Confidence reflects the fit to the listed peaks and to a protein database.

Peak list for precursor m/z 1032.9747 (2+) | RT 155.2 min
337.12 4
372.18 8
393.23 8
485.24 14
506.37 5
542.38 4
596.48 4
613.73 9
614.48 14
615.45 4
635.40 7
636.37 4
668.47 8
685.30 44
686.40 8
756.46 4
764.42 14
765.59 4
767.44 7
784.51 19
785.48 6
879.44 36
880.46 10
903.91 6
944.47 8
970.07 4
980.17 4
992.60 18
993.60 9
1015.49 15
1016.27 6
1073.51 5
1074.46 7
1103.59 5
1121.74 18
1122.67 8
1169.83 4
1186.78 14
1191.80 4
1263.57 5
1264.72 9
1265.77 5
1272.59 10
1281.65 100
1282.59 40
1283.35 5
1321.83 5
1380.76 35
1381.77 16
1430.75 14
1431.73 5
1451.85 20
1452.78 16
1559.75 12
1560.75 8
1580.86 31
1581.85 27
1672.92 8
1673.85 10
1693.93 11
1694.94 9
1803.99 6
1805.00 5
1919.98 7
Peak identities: {"393.23": "y3", "506.37": "y4", "635.40": "y5", "764.42": "y6", "879.44": "y7", "992.60": "y8", "1121.74": "y9", "1281.65": "y10", "1380.76": "y11", "1451.85": "y12", "1580.86": "y13", "1693.93": "y14", "372.18": "b3", "485.24": "b4", "614.48": "b5", "685.30": "b6", "784.51": "b7", "944.47": "b8", "1073.51": "b9", "1186.78": "b10", "1430.75": "b12", "1559.75": "b13", "1672.92": "b14", "1803.99": "b15", "1103.59": "y9-H2O", "1263.57": "y10-H2O", "1264.72": "y10-NH3", "596.48": "b5-H2O", "668.47": "b6-NH3", "767.44": "b7-NH3", "1169.83": "b10-NH3", "756.46": "a7", "615.45": "b5 M+1", "686.40": "b6 M+1", "765.59": "y6 M+1", "785.48": "b7 M+1", "880.46": "y7 M+1", "993.60": "y8 M+1", "1122.67": "y9 M+1", "1265.77": "y10-NH3 M+1", "1282.59": "y10 M+1", "1381.77": "y11 M+1", "1431.73": "b12 M+1", "1452.78": "y12 M+1", "1560.75": "b13 M+1", "1581.85": "y13 M+1", "1694.94": "y14 M+1", "1805.00": "b15 M+1"}
Matches:
1. [Carbamidomethyl]-NSLIEAVC[Carbamidomethyl]ELDEELMDK - 0.75

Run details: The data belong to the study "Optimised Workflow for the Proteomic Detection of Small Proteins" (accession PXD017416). Source species: Bacillus subtilis subsp. subtilis str. 168. Sample details: strain: 168 trp+; material: cells; extract: trypsin digest; method: LTQ Orbitrap Elite, CID. Protease for the digest: trypsin. Fragmentation by CID. Fragment m/z values are accurate only to about 0.5.